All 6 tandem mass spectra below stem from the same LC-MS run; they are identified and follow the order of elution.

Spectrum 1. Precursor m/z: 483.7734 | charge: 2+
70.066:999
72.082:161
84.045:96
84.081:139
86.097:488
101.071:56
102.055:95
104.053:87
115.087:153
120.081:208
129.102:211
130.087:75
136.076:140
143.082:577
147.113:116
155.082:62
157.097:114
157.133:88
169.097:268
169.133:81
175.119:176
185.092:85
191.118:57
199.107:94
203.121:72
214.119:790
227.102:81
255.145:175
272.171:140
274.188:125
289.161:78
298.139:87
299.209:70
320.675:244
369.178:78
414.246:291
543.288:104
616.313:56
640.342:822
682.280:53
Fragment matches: 70.07 P immonium | 84.05 E-H2O immonium | 86.10 L/I immonium | 102.06 E immonium | 115.09 a2 | 143.08 b2 | 169.10 int AP | 175.12 y1 | 199.11 int PE-CO | 214.12 b3 | 227.10 int PE | 255.15 y2-NH3 | 272.17 y2 | 298.14 int PEA | 320.68 y6(2+) | 369.18 int PEAA | 414.25 y4 | 543.29 y5 | 640.34 y6
Leading candidate: AAALPEAAPR (prob. 99%)
Theoretical neutral mass: 965.5294 Da
Bond coverage: 7 of 9
From protein: BTB/POZ domain-containing protein (PRR36, A0ABI8AMD2)
Location: 185-194
Neutral mass: 965.532 Da
Residues whose order the peaks leave open: none

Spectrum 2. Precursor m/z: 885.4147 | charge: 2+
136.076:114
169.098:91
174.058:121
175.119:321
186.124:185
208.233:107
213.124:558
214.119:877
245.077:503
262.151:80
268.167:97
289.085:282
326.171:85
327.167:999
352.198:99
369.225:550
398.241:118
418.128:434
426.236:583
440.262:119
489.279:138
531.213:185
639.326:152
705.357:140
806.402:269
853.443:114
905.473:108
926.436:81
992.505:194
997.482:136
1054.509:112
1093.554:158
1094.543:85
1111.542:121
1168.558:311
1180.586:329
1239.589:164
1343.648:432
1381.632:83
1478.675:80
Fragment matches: 174.06 b1 | 175.12 y1 | 289.09 b2 | 352.20 y3-NH3 | 369.23 y3 | 418.13 b3 | 440.26 y4 | 531.21 b4 | 853.44 y9 | 997.48 y11 | 1054.51 y12 | 1111.54 y13 | 1168.56 y14 | 1239.59 y15
Leading candidate: [Acetyl]-MDELAGGGGSGPGMAAPPR (prob. 99%)
Theoretical neutral mass: 1768.7873 Da
Bond coverage: 12 of 18
From protein: Striatin N-terminal domain-containing protein (STRN3, A0ABI7Z6W1)
Location: 1-19
Neutral mass: 1768.815 Da
Residues whose order the peaks leave open: G9-S10, G11-A15

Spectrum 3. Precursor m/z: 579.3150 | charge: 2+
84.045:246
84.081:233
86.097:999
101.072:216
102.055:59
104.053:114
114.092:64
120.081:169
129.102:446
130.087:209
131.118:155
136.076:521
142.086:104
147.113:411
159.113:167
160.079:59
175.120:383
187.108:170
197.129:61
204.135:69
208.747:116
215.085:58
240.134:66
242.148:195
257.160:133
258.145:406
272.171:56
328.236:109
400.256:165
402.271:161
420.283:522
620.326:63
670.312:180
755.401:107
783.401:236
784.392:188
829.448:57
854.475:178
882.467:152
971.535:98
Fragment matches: 86.10 L/I immonium | 159.11 a2 | 175.12 y1 | 187.11 b2 | 240.13 b3-H2O | 242.15 int VAA | 258.15 b3 | 272.17 y2 | 829.45 b10 | 882.47 y10-H2O | 971.54 y11
Leading candidate: SVAAATASLGGPR (prob. 90%)
Theoretical neutral mass: 1156.6200 Da
Bond coverage: 5 of 12
From protein: Transmembrane protein 9 (TMEM9, A0ABI7W626)
Location: 252-264
Neutral mass: 1156.615 Da
Residues whose order the peaks leave open: S1-V2, A4-G10

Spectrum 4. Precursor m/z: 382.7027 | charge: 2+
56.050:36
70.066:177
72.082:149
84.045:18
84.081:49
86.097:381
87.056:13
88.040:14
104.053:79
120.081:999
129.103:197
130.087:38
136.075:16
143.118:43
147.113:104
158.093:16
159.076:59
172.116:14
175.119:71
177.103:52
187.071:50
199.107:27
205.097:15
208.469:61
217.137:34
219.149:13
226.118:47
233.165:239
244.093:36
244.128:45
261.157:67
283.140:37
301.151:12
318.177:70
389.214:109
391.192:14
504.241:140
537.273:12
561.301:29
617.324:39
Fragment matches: 84.08 K-NH3 immonium | 86.10 L/I immonium | 87.06 N immonium | 88.04 D immonium | 120.08 F immonium | 129.10 y1-H2O | 130.09 y1-NH3 | 147.11 y1 | 159.08 int DA-CO | 187.07 int DA | 233.17 a2 | 244.09 int DAG | 244.13 y2-NH3 | 261.16 b2 | 301.15 y3-NH3 | 318.18 y3 | 389.21 y4 | 504.24 b5 | 617.32 y6
Leading candidate: FLDAGNK (prob. 99%)
Theoretical neutral mass: 763.3865 Da
Bond coverage: 6 of 6
From protein: Protein disulfide-isomerase (PDIA3, A0ABI8ACP4)
Location: 290-296
Neutral mass: 763.391 Da
Residues whose order the peaks leave open: none

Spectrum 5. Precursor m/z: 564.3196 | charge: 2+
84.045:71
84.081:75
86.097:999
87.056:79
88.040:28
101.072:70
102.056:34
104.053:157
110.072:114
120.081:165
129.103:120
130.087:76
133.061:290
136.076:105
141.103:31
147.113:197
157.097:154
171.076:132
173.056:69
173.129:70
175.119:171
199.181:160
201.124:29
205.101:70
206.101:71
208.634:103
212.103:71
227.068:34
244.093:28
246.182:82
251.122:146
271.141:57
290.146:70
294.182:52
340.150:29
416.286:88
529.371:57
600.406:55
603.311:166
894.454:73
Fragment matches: 84.05 a1 | 84.08 K-NH3 immonium | 86.10 L/I immonium | 88.04 D immonium | 101.07 Q immonium | 129.10 y1-H2O | 130.09 y1-NH3 | 147.11 y1 | 227.07 b2 | 246.18 y2 | 340.15 b3 | 416.29 y4 | 529.37 y5 | 600.41 y6
Leading candidate: [Gln->pyro-Glu]-QDLSTALGLVK (prob. 99%)
Theoretical neutral mass: 1126.6234 Da
Bond coverage: 7 of 10
From protein: Rho guanine nucleotide exchange factor 2 (ARHGEF2, A0ABI7XCH7)
Location: 609-619
Neutral mass: 1126.625 Da
Residues whose order the peaks leave open: Q1-D2, S4-T5, G8-L9

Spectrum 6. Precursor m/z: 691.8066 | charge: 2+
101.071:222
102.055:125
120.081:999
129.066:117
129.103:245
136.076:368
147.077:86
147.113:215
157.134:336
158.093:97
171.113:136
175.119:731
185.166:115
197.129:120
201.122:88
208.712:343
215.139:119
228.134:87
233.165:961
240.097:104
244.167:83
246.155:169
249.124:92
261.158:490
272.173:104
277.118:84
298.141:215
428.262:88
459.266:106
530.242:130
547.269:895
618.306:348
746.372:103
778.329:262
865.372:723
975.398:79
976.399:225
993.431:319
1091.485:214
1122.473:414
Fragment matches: 101.07 Q immonium | 102.06 E immonium | 120.08 F immonium | 158.09 y1-NH3 | 175.12 y1 | 233.17 a2 | 249.12 int FE-CO | 261.16 b2 | 277.12 int FE | 530.24 y5-NH3 | 547.27 y5 | 618.31 y6 | 778.33 y7 | 865.37 y8 | 976.40 y9-NH3 | 993.43 y9 | 1122.47 y10
Leading candidate: IFEQSC[Carbamidomethyl]APGSMR (prob. 99%)
Theoretical neutral mass: 1381.6119 Da
Bond coverage: 7 of 11
From protein: Serotransferrin (TF, A0ABI7XZV6)
Location: 505-516
Neutral mass: 1381.599 Da
Residues whose order the peaks leave open: I1-F2, P8-M11

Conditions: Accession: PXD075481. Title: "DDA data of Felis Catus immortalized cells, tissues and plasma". The sample originates from Felis catus. The peptides come from proteins digested with trypsin. These are HCD spectra acquired on Q Exactive HF.